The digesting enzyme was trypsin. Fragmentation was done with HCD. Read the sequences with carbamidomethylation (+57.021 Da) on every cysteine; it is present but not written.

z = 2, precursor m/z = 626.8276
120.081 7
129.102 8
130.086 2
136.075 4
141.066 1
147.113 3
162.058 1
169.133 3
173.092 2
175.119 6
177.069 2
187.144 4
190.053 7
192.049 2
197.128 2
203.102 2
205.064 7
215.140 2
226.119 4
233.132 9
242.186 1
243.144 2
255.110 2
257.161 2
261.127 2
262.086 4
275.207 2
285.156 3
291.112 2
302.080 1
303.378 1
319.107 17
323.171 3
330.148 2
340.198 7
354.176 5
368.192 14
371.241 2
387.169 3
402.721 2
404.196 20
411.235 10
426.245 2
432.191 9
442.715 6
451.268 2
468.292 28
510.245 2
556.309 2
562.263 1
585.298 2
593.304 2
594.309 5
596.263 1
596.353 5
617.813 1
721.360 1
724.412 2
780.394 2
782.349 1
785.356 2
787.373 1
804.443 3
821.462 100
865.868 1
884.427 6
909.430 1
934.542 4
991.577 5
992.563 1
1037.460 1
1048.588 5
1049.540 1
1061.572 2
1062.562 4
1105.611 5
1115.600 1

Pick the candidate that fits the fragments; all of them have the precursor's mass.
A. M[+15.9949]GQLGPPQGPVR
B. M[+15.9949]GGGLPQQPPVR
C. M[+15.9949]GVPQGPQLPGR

The peptide is M[+15.9949]GGGLPQQPPVR (B).

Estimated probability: 0.99
Marked peaks: 175.119 -> y1, 371.241 -> y3, 468.292 -> y4, 596.353 -> y5, 724.412 -> y6, 821.462 -> y7, 411.235 -> y7^2+, 934.542 -> y8, 1048.588 -> y10, 1105.611 -> y11, 205.064 -> b2, 262.086 -> b3, 319.107 -> b4, 432.191 -> b5, 785.356 -> b8, 257.161 -> y2-NH3, 451.268 -> y4-NH3, 804.443 -> y7-NH3, 402.721 -> y7-NH3^2+, 141.066 -> b2-CH4SO, 255.110 -> b4-CH4SO, 368.192 -> b5-CH4SO, 593.304 -> b7-CH4SO, 721.360 -> b8-CH4SO, 177.069 -> a2, 291.112 -> a4, 404.196 -> a5, 169.133 -> int PV-CO, 197.128 -> int PV, 226.119 -> int PQ, 285.156 -> int GGGL, 323.171 -> int QPP, 354.176 -> int PQQ